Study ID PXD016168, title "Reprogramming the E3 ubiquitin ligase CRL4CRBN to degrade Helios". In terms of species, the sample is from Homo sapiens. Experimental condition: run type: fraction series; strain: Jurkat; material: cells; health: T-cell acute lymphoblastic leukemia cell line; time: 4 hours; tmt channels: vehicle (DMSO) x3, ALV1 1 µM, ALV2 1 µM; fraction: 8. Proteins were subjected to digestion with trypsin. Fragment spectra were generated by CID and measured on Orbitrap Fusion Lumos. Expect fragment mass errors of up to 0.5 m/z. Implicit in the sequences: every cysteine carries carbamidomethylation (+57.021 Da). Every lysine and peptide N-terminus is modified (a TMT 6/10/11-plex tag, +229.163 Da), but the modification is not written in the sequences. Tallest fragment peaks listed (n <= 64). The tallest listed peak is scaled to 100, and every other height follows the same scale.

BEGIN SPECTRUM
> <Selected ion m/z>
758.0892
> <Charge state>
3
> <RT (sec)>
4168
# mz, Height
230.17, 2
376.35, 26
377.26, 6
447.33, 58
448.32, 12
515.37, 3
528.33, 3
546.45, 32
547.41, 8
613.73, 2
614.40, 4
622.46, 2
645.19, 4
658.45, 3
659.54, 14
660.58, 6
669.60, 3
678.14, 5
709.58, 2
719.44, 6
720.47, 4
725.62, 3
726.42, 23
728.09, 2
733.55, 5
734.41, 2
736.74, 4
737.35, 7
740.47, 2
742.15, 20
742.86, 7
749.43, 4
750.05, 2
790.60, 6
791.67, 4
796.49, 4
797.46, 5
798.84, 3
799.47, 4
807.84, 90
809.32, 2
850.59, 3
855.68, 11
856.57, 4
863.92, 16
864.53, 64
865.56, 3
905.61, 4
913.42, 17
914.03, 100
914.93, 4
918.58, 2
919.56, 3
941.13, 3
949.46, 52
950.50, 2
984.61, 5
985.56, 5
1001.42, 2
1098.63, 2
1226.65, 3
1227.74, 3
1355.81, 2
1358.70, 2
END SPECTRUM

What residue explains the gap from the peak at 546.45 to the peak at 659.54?
It works out to 113.09, which fits leucine or isoleucine (L/I) (residue mass 113.08).

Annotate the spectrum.
* 376.35 = y1
* 377.26 = y1 iso1
* 447.33 = y2
* 448.32 = y2 iso1
* 546.45 = y3
* 547.41 = y3 iso1
* 614.40 = b3
* 659.54 = y4
* 660.58 = y4 iso1
* 742.15 = b10++
* 790.60 = y5
* 791.67 = y5 iso1
* 807.84 = b11++
* 855.68 = b5 or b12-NH3++
* 863.92 = b12++
* 913.42 = b13++
* 918.58 = y6
* 949.46 = b14++
* 984.61 = b6
* 1098.63 = b7
* 1226.65 = b8

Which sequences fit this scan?
QQQQIENQQQMLVAK 0.99

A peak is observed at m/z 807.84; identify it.
m/z 807.84: b11++, the first 11 residues (QQQQIENQQQM), charge 2+.

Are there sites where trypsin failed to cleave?
Zero.